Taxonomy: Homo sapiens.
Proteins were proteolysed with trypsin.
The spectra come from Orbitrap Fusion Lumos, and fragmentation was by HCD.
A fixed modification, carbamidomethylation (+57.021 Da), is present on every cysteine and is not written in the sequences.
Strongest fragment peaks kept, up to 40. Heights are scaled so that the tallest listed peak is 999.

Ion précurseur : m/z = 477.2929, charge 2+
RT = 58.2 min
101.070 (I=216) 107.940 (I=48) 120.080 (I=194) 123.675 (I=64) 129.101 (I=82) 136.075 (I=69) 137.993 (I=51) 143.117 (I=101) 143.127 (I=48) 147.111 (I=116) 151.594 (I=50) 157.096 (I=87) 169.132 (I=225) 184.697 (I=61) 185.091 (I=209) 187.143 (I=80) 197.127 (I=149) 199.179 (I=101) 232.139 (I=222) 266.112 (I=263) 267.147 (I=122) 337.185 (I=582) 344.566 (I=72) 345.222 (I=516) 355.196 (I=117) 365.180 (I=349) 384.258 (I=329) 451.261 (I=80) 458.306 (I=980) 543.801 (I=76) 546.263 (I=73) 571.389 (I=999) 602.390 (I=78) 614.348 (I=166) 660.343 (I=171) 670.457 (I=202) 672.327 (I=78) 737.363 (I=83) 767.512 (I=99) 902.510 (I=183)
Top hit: EGPVLILGR
Probability: 99%
Mods: none
Theoretical neutral mass: 952.5706 Da
Error: +0.7 ppm
Share of listed intensity explained: 56%
Cleavages seen: 6 of 8
Order not shown by the fragments: E1-G2, G8-R9
Assignments:
101.070 (I=216)(unknown) 107.940 (I=48)(unknown) 120.080 (I=194)(unknown) 123.675 (I=64)(unknown) 129.101 (I=82)(unknown) 136.075 (I=69)(unknown) 137.993 (I=51)(unknown) 143.117 (I=101)(unknown) 143.127 (I=48)(unknown) 147.111 (I=116)(unknown) 151.594 (I=50)(unknown) 157.096 (I=87)(unknown) 169.132 (I=225)(PV-CO internal) 184.697 (I=61)(unknown) 185.091 (I=209)(unknown) 187.143 (I=80)(unknown) 197.127 (I=149)(PV internal) 199.179 (I=101)(unknown) 232.139 (I=222)(y2) 266.112 (I=263)(b3-H2O) 267.147 (I=122)(unknown) 337.185 (I=582)(unknown) 344.566 (I=72)(unknown) 345.222 (I=516)(y3) 355.196 (I=117)(unknown) 365.180 (I=349)(b4-H2O) 384.258 (I=329)(y7(2+)) 451.261 (I=80)(unknown) 458.306 (I=980)(y4) 543.801 (I=76)(unknown) 546.263 (I=73)(unknown) 571.389 (I=999)(y5) 602.390 (I=78)(unknown) 614.348 (I=166)(unknown) 660.343 (I=171)(unknown) 670.457 (I=202)(y6) 672.327 (I=78)(unknown) 737.363 (I=83)(unknown) 767.512 (I=99)(y7) 902.510 (I=183)(unknown)